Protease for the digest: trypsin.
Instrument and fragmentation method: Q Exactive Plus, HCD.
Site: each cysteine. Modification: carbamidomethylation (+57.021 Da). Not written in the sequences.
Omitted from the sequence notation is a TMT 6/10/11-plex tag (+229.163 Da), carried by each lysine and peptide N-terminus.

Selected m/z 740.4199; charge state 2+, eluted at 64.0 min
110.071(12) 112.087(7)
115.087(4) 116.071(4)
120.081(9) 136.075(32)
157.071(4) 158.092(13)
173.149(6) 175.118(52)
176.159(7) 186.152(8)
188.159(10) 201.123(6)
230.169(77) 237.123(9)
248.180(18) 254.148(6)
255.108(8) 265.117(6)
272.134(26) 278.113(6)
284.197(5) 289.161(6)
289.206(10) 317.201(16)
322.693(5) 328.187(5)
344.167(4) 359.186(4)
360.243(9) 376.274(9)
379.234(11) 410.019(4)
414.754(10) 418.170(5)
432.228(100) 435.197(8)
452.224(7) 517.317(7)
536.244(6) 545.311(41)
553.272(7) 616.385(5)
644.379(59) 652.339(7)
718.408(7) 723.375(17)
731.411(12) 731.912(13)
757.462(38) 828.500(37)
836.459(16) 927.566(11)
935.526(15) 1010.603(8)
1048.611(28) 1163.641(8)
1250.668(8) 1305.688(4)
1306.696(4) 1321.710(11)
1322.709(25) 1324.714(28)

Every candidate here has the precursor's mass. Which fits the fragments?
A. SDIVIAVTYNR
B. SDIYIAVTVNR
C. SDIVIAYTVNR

A

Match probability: 0.99
Peak assignments: 432.228 -> b2, 230.169 -> cleaved tag, 644.379 -> b4, 175.118 -> y1, 545.311 -> b3, 757.462 -> b5, 828.500 -> b6, 136.075 -> immonium Y, 1048.611 -> y9, 272.134 -> y2-NH3, 723.375 -> y6, 836.459 -> y7, 317.201 -> b1, 935.526 -> y8, 158.092 -> y1-NH3, 731.912 -> precursor-NH3(2+), 731.411 -> precursor-H2O(2+), 927.566 -> b7, 289.206 -> a1, 237.123 -> TY-CO internal, 1010.603 -> b8-H2O, 435.197 -> y3-NH3, 1163.641 -> y10, 553.272 -> y4, 652.339 -> y5, 112.087 -> immonium R-NH3, 452.224 -> y3, 517.317 -> a3, 278.113 -> YN internal, 201.123 -> VT internal, 289.161 -> y2, 536.244 -> y4-NH3, 265.117 -> TY internal, 284.197 -> VIA internal, 328.187 -> DIV internal, 616.385 -> a4